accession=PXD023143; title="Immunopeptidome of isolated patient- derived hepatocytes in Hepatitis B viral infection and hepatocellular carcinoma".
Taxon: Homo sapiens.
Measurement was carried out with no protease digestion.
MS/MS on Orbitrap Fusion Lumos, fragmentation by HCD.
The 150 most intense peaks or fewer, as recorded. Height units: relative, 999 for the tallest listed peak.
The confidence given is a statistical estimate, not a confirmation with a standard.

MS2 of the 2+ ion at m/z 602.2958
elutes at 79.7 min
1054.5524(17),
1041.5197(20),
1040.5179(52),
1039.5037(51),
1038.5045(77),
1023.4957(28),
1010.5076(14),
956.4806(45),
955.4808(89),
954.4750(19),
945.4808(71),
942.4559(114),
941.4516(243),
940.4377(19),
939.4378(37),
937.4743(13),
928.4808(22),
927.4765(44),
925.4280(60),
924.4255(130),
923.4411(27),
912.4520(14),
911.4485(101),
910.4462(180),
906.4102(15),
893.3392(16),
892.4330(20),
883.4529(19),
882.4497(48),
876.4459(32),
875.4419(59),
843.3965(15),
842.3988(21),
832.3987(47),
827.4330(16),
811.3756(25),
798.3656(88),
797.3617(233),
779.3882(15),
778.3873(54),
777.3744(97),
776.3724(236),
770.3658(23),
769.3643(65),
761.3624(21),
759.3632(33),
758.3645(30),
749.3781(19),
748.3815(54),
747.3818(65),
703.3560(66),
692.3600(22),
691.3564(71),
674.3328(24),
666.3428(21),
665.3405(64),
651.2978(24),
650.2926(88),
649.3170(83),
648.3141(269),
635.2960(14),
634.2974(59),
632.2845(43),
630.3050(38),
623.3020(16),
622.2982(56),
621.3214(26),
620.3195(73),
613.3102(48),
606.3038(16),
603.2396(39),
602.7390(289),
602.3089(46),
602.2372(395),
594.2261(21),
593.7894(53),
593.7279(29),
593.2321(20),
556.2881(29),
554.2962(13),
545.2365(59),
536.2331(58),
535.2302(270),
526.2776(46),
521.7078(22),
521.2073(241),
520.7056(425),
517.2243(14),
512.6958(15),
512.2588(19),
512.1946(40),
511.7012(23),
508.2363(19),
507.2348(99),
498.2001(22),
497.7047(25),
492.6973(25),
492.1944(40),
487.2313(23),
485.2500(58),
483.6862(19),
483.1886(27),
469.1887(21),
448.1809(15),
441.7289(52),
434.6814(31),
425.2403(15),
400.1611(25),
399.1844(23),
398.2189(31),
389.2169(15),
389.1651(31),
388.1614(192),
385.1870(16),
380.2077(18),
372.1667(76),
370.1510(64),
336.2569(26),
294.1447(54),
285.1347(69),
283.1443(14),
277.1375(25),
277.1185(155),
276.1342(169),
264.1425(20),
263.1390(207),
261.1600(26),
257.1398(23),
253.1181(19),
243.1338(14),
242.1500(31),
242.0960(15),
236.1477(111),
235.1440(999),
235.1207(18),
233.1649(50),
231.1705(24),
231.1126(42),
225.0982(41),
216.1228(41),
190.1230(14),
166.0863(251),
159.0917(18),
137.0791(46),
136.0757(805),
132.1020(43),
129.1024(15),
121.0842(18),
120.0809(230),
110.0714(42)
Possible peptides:
* YVYSHFLQF (confident, 99%)
PTMs: none
Elemental formula: C61H78N12O14
Theoretical neutral mass: 1202.5760 Da
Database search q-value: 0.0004
From protein: Delta(14)-sterol reductase LBR (LBR, Q14739)
Location: 321-329
Organism: Homo sapiens
Assignments: 110.07 -> H immonium | 120.08 -> F immonium | 121.08 -> F immonium+i | 136.08 -> Y immonium | 137.08 -> Y immonium+i | 166.09 -> y1 | 225.10 -> internal SH | 233.16 -> internal FL-28 | 235.14 -> a2 | 236.15 -> a2+i | 242.15 -> internal LQ | 257.14 -> internal HF-28 | 261.16 -> internal FL | 263.14 -> b2 | 264.14 -> b2+i | 276.13 -> y2-18 | 277.12 -> y2-17 | 277.14 -> y2-18+i | 285.13 -> internal HF | 294.14 -> y2 | 370.15 -> internal YSH-18 | 372.17 -> internal SHF | 388.16 -> internal YSH | 389.17 -> internal YSH+i | 389.22 -> y3-18 | 398.22 -> internal HFL | 399.18 -> b6^2 | 485.25 -> internal SHFL | 487.23 -> internal VYSH | 526.28 -> internal HFLQ | 535.23 -> internal YSHF | 536.23 -> internal YSHF+i | 554.30 -> y4 | 622.30 -> a5 | 623.30 -> a5+i | 632.28 -> b5-18 | 650.29 -> b5 | 651.30 -> b5+i | 674.33 -> y5-17 | 691.36 -> y5 | 692.36 -> y5+i | 761.36 -> y6-17 | 769.36 -> a6 | 770.37 -> a6+i | 778.39 -> y6 | 779.39 -> y6+i | 797.36 -> b6 | 798.37 -> b6+i | 882.45 -> a7 | 883.45 -> a7+i | 892.43 -> b7-18 | 910.45 -> b7 | 911.45 -> b7+i | 912.45 -> b7+2i | 923.44 -> y7-18 | 924.43 -> y7-17 | 925.43 -> y7-17+i | 941.45 -> y7 | 942.46 -> y7+i | 1010.51 -> a8 | 1023.50 -> y8-17 | 1038.50 -> b8 | 1039.50 -> b8+i | 1040.52 -> y8 | 1041.52 -> y8+i